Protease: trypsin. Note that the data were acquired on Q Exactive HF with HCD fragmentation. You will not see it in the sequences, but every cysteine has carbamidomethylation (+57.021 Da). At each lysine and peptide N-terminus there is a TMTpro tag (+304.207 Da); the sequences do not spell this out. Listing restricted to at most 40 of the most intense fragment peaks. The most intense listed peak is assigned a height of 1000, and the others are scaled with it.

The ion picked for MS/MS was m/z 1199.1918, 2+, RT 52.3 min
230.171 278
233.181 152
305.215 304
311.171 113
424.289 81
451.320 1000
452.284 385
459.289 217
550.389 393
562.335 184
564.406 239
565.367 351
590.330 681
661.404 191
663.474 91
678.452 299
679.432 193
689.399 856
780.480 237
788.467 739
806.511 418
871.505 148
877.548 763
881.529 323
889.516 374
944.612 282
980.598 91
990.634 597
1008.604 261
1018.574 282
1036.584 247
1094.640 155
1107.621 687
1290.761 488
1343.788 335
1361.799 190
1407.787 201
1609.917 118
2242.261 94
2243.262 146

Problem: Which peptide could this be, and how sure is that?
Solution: PGMVVTFAPVNVTTEVK (99%)

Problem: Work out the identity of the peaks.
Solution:
ion	m/z
y1	451.32
y2	550.39
y3	679.43
y4	780.48
y5	881.53
y6	980.60
y7	1094.64
y9	1290.76
y10	1361.80
y12	1609.92
b2	459.29
b3	590.33
b4	689.40
b5	788.47
b6	889.52
b7	1036.58
b8	1107.62
y10-H2O	1343.79
b6-H2O	871.51
b7-H2O	1018.57
a3	562.34
a4	661.40
int(PVN)	311.17
cleaved tag	305.22